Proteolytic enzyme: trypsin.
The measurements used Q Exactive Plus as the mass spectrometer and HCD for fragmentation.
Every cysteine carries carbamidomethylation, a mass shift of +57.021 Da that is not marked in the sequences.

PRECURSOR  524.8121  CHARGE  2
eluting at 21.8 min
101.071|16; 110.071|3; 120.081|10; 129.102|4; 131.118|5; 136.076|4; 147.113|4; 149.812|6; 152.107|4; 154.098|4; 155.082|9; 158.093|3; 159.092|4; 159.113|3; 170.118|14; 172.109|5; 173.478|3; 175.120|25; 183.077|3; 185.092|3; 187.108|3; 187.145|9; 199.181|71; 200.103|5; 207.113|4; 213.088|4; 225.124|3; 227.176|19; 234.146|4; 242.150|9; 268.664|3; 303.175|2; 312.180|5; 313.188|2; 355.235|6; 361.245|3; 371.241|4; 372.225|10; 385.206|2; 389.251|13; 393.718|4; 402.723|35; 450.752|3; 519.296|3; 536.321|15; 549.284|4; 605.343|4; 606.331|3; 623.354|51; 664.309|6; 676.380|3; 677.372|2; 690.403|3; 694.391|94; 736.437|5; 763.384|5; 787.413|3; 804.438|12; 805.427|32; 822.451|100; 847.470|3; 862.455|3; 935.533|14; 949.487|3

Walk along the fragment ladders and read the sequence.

The precursor ion (m/z 524.8121, charge 2+) has a neutral mass of 1047.610 Da.

y ladder (C-terminus first), start = water + proton (19.018):
y1 175.120: +156.102 = R
y(n) 389.251: +214.131 = possibly L/I + T
y(n) 536.321: +147.070 = F
y(n) 623.354: +87.033 = S
y(n) 694.391: +71.037 = A
y(n) 822.451: +128.060 = Q
y(n) 935.533: +113.082 = L/I
Step from the last y ion to MH+: 113.08 = L/I

b series, N-terminal residue first, counted from a proton (1.007):
b2 227.176: +226.169 = perhaps L/I + L/I
b3 355.235: +128.059 = Q

Sequence with mass gaps: LLQASF{214.131}R. L stands for leucine or isoleucine, which have the same mass.

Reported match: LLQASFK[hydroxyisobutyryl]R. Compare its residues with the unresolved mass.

214.131 = K[hydroxyisobutyryl] (calculated 214.132)
Total: 1047.608 Da calculated, 1047.610 Da from the precursor.

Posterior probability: 0.90
Peak annotations:
| m/z | ion |
|---|---|
| 175.120 | y1 |
| 389.251 | y2 |
| 536.321 | y3 |
| 623.354 | y4 |
| 312.180 | y4++ |
| 694.391 | y5 |
| 822.451 | y6 |
| 935.533 | y7 |
| 227.176 | b2 |
| 355.235 | b3 |
| 158.093 | y1-NH3 |
| 371.241 | y2-H2O |
| 372.225 | y2-NH3 |
| 519.296 | y3-NH3 |
| 605.343 | y4-H2O |
| 606.331 | y4-NH3 |
| 303.175 | y4-H2O++ |
| 676.380 | y5-H2O |
| 804.438 | y6-H2O |
| 805.427 | y6-NH3 |
| 402.723 | y6-H2O++ |
| 199.181 | a2 |
| 172.109 | int QA-CO |
| 200.103 | int QA |
| 242.150 | int LQ |
| 313.188 | int LQA |
| 101.071 | immonium Q |
| 120.081 | immonium F |